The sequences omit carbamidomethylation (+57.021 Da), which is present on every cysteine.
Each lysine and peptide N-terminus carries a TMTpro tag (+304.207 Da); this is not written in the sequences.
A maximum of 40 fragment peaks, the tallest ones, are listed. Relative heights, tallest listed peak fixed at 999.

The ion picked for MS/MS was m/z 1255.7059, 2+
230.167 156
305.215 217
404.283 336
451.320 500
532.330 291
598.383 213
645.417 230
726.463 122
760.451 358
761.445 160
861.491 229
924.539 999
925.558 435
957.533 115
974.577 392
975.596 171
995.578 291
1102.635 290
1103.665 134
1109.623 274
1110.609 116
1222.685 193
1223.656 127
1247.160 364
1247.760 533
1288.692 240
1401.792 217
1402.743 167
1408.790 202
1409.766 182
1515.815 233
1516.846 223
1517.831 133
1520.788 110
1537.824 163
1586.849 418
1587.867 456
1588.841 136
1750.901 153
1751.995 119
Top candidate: VQLDTIQGELNAPTQFK
Certainty: 99%
Lower-ranked matches: none close
Mods: only the fixed ones | Molecular formula: C100[13C]14H186N24[15N]4O34 | Calculated mass: 2509.4037 Da | Error: -2.6 ppm | Matched intensity: 60% | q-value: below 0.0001 | Precursor neutral mass: 2509.397 Da | Residues the ladder does not order: G8-E9, P13-Q15
Ion assignments:
924.539 → y5
451.320 → y1
1586.849 → b12
974.577 → b6
760.451 → b4
404.283 → b1
532.330 → b2
995.578 → y6
1102.635 → b7
1109.623 → y7
1288.692 → b9
1515.815 → b11
645.417 → b3
861.491 → b5
305.215 → whole tag
1401.792 → b10
598.383 → y2
1408.790 → y10
1222.685 → y8
957.533 → b6-NH3

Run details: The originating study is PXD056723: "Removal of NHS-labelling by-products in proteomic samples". Species in the dataset: Homo sapiens and Bos taurus. The study develops a post-labelling treatment to reverse over-labelling of serine, threonine and tyrosine residues by NHS-ester isobaric (TMT) reagents, aiming to improve identification and quantitation. A BSA/casein digest was treated with methanol, ammonium hydroxide, hydroxylamine or methylamine, and TMTpro-labelled Expi293 human cell peptides were quenched with Tris, hydroxylamine or methylamine, then pooled and phospho-enriched to test compatibility with phosphopeptides. Cleavage enzyme: trypsin. The fragmentation method was HCD, and the measurements were made on Orbitrap Ascend.